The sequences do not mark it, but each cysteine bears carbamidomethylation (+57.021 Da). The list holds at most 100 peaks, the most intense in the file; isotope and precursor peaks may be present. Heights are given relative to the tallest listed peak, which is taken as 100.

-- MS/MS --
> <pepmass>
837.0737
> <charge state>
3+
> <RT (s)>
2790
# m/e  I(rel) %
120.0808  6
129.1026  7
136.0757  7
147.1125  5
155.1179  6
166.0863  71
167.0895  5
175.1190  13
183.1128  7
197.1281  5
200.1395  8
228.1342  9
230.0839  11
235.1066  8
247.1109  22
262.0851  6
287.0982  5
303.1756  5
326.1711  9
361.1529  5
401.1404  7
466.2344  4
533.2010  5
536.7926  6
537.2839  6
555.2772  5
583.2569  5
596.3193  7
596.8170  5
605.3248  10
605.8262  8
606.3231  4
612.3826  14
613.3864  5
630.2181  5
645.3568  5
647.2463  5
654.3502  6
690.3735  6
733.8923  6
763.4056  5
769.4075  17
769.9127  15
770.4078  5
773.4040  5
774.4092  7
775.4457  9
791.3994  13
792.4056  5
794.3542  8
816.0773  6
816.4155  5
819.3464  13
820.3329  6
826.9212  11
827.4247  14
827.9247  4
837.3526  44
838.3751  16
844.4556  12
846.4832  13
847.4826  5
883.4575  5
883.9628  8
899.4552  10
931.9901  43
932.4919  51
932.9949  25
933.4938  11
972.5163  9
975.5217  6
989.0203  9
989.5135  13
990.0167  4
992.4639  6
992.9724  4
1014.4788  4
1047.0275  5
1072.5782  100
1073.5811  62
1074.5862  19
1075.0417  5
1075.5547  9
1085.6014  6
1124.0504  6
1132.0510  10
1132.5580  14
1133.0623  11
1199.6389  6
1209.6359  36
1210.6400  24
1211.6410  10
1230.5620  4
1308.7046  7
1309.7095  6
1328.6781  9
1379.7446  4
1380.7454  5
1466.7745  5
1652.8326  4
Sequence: VM[+15.9949]NGDNPLDASAVHPEAYPLVQR, probability 0.99
Theoretical neutral mass: 2508.2067 Da
Precursor mass error: -3.0 ppm
Explained intensity: 69%
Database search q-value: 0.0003
Residues the ladder does not order: V1-M2, G4-D5, P19-V21
Peak identities: 136.0757 (Y immonium); 175.1190 (y1); 183.1128 (b2-CH4SO); 200.1395 (VQ-CO internal); 228.1342 (VQ internal); 235.1066 (AY internal); 247.1109 (b2); 262.0851 (M[+15.9949]N internal); 287.0982 (NGD internal); 303.1756 (y2); 326.1711 (PLD internal); 361.1529 (b3); 401.1404 (NGDN internal); 533.2010 (b5); 536.7926 (y9 2+); 555.2772 (PLDASA internal); 596.3193 (y10-H2O 2+); 596.8170 (y10-H2O 2+ 13C); 605.3248 (y10 2+); 605.8262 (y10 2+ 13C); 606.3231 (y10 2+ 13C2); 612.3826 (y5); 613.3864 (y5 13C); 630.2181 (b6-NH3); 647.2463 (b6); 690.3735 (y12 2+); 733.8923 (y13 2+); 769.4075 (y14 2+); 769.9127 (y14 2+ 13C); 770.4078 (y14 2+ 13C2); 775.4457 (y6); 826.9212 (y15 2+); 827.4247 (y15 2+ 13C); 827.9247 (y15 2+ 13C2); 846.4832 (y7); 847.4826 (y7 13C); 883.4575 (y16 2+); 883.9628 (y16 2+ 13C); 931.9901 (y17 2+); 932.4919 (y17 2+ 13C); 932.9949 (y17 2+ 13C2); 933.4938 (y17 2+ 13C3); 975.5217 (y8); 989.0203 (y18 2+); 989.5135 (y18 2+ 13C); 990.0167 (y18 2+ 13C2); 1072.5782 (y9); 1073.5811 (y9 13C); 1074.5862 (y9 13C2); 1075.0417 (y20 2+); 1132.0510 (y21 2+); 1132.5580 (y21 2+ 13C); 1133.0623 (y21 2+ 13C2); 1209.6359 (y10); 1210.6400 (y10 13C); 1211.6410 (y10 13C2); 1308.7046 (y11); 1309.7095 (y11 13C); 1379.7446 (y12); 1380.7454 (y12 13C); 1466.7745 (y13); 1652.8326 (y15)

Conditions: Proteins were subjected to digestion with trypsin. Tandem mass spectra were obtained on Q Exactive Plus by means of HCD fragmentation.